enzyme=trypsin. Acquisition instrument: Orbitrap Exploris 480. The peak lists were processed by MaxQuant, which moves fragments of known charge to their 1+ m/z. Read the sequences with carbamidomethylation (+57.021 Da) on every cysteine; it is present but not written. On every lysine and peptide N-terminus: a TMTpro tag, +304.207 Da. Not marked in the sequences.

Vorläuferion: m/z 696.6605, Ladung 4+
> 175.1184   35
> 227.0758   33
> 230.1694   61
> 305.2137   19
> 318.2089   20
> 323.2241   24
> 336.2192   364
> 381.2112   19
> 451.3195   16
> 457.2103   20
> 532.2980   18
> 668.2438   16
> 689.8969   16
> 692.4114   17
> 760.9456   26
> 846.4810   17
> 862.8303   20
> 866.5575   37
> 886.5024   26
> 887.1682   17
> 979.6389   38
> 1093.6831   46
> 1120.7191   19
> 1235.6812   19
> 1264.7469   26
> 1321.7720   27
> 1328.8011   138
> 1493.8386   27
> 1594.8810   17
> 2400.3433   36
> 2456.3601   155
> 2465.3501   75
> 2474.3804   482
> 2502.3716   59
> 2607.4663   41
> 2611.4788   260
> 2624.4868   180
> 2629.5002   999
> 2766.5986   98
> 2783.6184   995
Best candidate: KELNGNGGNTAAATLVGKR (0.90)
Chemical formula: C101[13C]21H210N30[15N]6O36; Calculated monoisotopic mass: 2782.6235 Da; Precursor error: -3.8 ppm; Backbone bonds with an ion: 7 of 18; Neutral mass: 2782.613 Da
Ion assignments: 175.1184 y1 +R, 866.5575 b2 +KE, 979.6389 b3 +L, 1093.6831 b4 +N, 1264.7469 b6 +GN, 1321.7720 b7 +G, 689.8969 b8²⁺ +G, 692.4114 precursor-NH3⁴⁺, 2783.6184 precursor, 305.2137 whole tag